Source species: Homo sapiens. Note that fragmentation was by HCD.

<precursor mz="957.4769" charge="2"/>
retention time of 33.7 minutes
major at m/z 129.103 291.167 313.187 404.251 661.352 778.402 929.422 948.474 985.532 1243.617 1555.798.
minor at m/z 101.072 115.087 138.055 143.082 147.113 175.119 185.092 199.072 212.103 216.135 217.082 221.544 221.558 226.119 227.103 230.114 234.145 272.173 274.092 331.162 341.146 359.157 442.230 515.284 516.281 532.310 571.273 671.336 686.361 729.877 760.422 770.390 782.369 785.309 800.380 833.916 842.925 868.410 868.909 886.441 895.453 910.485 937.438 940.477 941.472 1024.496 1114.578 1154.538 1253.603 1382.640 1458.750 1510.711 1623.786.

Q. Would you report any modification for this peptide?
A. The answer is no.

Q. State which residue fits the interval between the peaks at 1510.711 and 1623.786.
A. Spacing 113.075 -> leucine or isoleucine (L/I), residue mass 113.084.

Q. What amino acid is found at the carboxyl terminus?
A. Residue: lysine (K).

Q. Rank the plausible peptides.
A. AASEPSKEEPQVEQLGSK
ID confidence: almost certain

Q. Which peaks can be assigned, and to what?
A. 101.072 imm(Q) | 115.087 a2 | 129.103 y1-18 | 143.082 b2 | 147.113 y1 | 185.092 int(PS) | 199.072 int(SE-18) | 212.103 b3-18 | 216.135 y2-18 | 217.082 int(SE) | 226.119 int(PQ) | 227.103 int(EP) | 230.114 b3 | 234.145 y2 | 291.167 y3 | 313.187 int(PSK) | 331.162 a4 | 341.146 b4-18 | 359.157 b4 | 404.251 y4 | 442.230 int(EPSK) | 515.284 y5-17 | 532.310 y5 | 571.273 int(PSKEE) | 661.352 y6 | 671.336 b7 | 686.361 y12(2+) | 729.877 y13(2+) | 760.422 y7 | 778.402 y14(2+) | 782.369 b8-18 | 800.380 b8 | 833.916 y15-18(2+) | 842.925 y15(2+) | 886.441 y16(2+) | 929.422 b9 | 948.474 precursor-18(2+) | 985.532 y9 | 1114.578 y10 | 1154.538 b11 | 1243.617 y11 | 1253.603 b12 | 1382.640 b13 | 1458.750 y13 | 1510.711 b14 | 1555.798 y14 | 1623.786 b15

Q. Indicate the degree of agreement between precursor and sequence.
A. theoretical_mz=957.4762; error=+0.8 ppm.